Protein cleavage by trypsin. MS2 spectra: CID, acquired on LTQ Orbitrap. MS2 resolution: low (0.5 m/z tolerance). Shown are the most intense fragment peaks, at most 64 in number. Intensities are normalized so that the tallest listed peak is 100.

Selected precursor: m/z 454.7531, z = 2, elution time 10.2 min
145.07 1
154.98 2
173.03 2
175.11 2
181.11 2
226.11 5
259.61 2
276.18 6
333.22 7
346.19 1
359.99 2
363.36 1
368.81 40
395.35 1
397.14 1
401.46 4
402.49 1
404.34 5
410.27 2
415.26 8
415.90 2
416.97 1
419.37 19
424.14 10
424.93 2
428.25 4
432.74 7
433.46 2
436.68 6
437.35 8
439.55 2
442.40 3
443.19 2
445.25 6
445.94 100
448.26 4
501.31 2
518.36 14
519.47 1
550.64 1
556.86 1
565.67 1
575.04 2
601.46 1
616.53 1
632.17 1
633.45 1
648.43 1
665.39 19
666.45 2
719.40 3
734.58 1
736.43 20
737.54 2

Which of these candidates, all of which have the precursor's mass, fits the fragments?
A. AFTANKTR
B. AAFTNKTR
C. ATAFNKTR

ATAFNKTR, option C.

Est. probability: 99%
Fragment annotation: 276.18 (y2) | 404.34 (y3) | 518.36 (y4) | 665.39 (y5) | 333.22 (y5(2+)) | 736.43 (y6) | 368.81 (y6(2+)) | 419.37 (y7(2+)) | 719.40 (y6-NH3) | 154.98 (b2-H2O) | 226.11 (b3-H2O) | 445.94 (precursor-H2O(2+)) | 519.47 (y4 isotope) | 666.45 (y5 isotope) | 737.54 (y6 isotope)